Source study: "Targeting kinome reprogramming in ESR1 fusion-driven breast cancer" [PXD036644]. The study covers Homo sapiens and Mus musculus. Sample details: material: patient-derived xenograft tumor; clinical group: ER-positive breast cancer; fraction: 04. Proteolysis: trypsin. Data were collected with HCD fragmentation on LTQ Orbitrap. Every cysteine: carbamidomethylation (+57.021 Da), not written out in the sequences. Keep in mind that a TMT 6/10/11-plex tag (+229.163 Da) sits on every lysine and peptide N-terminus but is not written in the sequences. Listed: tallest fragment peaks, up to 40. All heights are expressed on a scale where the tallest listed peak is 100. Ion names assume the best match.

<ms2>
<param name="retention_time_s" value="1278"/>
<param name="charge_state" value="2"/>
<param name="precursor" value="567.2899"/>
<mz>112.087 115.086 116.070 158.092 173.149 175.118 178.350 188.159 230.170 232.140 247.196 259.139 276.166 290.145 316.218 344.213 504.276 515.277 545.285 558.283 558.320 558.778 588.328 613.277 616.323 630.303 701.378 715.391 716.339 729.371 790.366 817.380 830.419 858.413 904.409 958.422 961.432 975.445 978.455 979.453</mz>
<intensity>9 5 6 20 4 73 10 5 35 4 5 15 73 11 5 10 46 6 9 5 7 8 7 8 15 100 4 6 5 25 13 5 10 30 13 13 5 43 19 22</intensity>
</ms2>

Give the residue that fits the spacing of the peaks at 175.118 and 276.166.
Here the gap is 101.048, a match for threonine (T) with its residue mass of 101.048.

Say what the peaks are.
175.118: y1 +R
276.166: y2 +T
504.276: y4 +VE
790.366: y8
344.213: b1 +N
515.277: b4 +GGG
630.303: b5 +D
729.371: b6 +V
858.413: b7 +E
158.092: y1-NH3
259.139: y2-NH3
613.277: b5-NH3
316.218: a1
701.378: a6
830.419: a7
558.283: precursor-H2O 2+
558.778: precursor-NH3 2+
112.087: Imm-R-NH3
230.170: cleaved tag

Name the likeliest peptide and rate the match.
NGGGDVETR 0.99

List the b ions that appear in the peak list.
b1, b4, b5, b6 and b7.